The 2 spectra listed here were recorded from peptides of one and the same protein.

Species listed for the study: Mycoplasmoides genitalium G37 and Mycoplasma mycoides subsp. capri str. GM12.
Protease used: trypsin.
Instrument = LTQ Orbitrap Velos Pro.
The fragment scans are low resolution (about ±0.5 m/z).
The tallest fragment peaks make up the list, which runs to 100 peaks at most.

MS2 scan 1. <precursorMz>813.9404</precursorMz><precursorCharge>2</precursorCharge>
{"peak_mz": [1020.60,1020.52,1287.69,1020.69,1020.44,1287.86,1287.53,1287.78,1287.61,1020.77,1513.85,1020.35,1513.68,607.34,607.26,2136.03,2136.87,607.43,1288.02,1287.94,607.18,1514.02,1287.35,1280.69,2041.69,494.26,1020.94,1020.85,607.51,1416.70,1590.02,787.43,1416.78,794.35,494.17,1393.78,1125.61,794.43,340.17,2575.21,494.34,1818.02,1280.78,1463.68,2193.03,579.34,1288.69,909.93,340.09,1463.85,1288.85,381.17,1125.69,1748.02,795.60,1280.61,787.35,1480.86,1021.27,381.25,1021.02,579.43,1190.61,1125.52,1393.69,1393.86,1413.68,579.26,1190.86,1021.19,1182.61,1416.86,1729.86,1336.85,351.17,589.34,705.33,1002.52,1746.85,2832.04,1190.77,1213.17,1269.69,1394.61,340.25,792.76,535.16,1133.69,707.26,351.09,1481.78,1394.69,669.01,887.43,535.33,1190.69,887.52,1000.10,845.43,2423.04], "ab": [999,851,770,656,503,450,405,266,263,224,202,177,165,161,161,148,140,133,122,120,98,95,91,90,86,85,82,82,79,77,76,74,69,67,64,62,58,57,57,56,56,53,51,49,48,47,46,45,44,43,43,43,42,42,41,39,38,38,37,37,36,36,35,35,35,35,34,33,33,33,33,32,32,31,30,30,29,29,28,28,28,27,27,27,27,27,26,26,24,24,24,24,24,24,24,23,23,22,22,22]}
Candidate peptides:
1. IPEPGIPESFNVLSK [0.99]
Peak identities: 707.26: y6 | 794.35: y7 | 1020.60: y9 | 1133.69: y10 | 1190.61: y11 | 1287.69: y12 | 1416.70: y13 | 1513.85: y14 | 340.17: b3 | 494.26: b5 | 607.34: b6 | 1280.69: b12 | 1393.78: b13 | 1480.86: b14 | 1002.52: y9-H2O | 1269.69: y12-H2O | 589.34: b6-H2O | 1463.68: b14-NH3 | 579.34: a6 | 1481.78: b14 isotope

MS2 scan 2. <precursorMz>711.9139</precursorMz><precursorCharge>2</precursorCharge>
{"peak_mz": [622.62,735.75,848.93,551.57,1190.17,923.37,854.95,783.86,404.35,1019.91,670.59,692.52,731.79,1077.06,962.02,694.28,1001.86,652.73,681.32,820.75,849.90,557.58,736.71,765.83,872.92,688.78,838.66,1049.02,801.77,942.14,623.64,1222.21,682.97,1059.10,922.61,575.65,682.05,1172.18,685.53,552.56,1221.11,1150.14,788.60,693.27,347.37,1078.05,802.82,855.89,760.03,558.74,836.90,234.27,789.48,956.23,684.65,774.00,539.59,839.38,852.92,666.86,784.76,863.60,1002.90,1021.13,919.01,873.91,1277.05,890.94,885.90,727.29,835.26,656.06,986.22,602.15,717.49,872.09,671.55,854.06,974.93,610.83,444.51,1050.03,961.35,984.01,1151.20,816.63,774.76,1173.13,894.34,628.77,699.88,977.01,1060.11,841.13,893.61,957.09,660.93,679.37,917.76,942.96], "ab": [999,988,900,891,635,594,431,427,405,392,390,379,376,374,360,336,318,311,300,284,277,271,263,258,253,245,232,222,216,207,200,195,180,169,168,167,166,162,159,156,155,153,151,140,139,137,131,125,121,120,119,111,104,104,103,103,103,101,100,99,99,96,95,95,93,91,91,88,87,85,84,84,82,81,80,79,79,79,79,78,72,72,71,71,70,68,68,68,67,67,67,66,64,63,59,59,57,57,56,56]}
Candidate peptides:
1. TTATSLLLAFGISK [0.99]
Peak identities: 404.35: y4 | 551.57: y5 | 622.62: y6 | 735.75: y7 | 848.93: y8 | 962.02: y9 | 1049.02: y10 | 1150.14: y11 | 1221.11: y12 | 575.65: b6 | 688.78: b7 | 801.77: b8 | 872.92: b9 | 1019.91: b10 | 1077.06: b11 | 1190.17: b12 | 1277.05: b13 | 444.51: b5-H2O | 557.58: b6-H2O | 783.86: b8-H2O | 1001.86: b10-H2O | 347.37: y3 or a4 | 552.56: y5 isotope | 558.74: b6-H2O isotope | 623.64: y6 isotope | 736.71: y7 isotope | 784.76: b8-H2O isotope | 802.82: b8 isotope | 849.90: y8 isotope | 873.91: b9 isotope | 1002.90: b10-H2O isotope | 1050.03: y10 isotope | 1078.05: b11 isotope | 1151.20: y11 isotope

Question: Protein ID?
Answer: DNA-directed RNA polymerase subunit beta (rpoB, Q6MRX6, Mycoplasma mycoides).

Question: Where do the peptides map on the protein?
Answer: TTATSLLLAFGISK (271-284), IPEPGIPESFNVLSK (1195-1209).

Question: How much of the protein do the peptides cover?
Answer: In residues: 29 of 1291, or 2%.